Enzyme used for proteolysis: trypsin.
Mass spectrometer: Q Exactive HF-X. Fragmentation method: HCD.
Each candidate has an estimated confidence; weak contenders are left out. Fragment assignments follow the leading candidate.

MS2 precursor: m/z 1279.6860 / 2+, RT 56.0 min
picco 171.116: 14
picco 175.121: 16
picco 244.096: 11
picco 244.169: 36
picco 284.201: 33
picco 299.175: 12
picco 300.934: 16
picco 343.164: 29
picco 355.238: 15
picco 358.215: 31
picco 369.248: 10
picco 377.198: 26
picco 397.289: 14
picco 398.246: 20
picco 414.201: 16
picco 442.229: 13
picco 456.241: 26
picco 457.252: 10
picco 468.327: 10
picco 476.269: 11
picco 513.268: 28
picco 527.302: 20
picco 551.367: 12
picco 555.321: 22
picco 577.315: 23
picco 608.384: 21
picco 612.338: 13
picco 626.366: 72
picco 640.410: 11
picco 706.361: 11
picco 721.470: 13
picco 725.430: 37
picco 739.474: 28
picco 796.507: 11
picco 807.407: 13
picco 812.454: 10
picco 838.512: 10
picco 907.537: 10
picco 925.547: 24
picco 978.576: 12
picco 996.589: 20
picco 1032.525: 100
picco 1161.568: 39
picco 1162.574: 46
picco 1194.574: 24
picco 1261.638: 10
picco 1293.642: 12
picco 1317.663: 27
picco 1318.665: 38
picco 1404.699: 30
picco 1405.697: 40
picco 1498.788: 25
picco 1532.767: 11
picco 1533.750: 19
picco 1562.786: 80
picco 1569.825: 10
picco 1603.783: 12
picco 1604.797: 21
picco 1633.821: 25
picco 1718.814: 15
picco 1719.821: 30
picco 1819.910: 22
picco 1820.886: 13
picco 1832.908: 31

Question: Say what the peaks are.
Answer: 1562.786 y14, 244.169 y2, 284.201 b3, 358.215 y3, 739.474 b8, 1633.821 y15, 1498.788 y14-CH4SO, 1194.574 y10, 925.547 b10, 1819.910 y17, 608.384 b7-H2O, 996.589 b11, 171.116 b2, 397.289 b4, 721.470 b8-H2O, 551.367 b6-H2O, 978.576 b11-H2O, 1293.642 y11, 796.507 b9, 907.537 b10-H2O, 468.327 b5, 1569.825 y15-CH4SO

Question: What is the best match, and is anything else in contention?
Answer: VALIATGLGEAPTAVNNAM[Oxidation]NYINPK
How sure: 99%

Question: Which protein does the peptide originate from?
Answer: Ferredoxin--NADP reductase (CNY62_07460, A0A1D2KG41, Brochothrix thermosphacta), residues 301 to 325 (not unique: other genes encoding it, 1).